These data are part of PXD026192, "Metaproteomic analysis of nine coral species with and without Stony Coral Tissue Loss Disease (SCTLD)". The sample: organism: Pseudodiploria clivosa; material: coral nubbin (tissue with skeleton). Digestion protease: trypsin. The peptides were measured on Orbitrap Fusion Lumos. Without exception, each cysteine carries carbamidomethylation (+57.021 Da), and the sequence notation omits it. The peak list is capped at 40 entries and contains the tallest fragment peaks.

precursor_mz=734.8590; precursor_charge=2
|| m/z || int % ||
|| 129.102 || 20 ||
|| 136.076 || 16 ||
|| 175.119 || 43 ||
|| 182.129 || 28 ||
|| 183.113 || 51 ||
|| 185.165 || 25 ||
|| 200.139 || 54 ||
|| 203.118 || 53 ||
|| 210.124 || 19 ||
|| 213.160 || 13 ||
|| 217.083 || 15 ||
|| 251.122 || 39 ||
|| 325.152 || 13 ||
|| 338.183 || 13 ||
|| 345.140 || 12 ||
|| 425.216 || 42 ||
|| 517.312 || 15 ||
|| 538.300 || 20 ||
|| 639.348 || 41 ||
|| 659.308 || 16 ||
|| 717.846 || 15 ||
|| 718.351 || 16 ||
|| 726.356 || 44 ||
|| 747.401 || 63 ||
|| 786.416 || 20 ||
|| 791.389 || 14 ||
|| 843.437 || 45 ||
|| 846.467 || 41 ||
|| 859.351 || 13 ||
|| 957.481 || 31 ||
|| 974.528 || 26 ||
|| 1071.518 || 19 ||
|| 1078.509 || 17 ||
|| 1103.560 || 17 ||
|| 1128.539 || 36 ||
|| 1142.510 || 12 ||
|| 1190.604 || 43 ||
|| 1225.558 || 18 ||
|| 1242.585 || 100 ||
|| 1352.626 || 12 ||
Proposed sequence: FMSEQVTEIQTR
Estimated confidence: 0.99
Mods: none; Elemental formula: C62H101N17O22S; Error: +0.5 ppm; Share of listed intensity explained: 24%; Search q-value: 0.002; Precursor neutral mass: 1467.703 Da; Residues whose order the peaks leave open: F1-M2, S3-E4, T7-E8, I9-T11
Identified fragments: 175.119 is y1+; 251.122 is a2+; 345.140 is internal SEQ; 517.312 is y4+; 747.401 is y6+; 846.467 is y7+; 974.528 is y8+; 1190.604 is y10+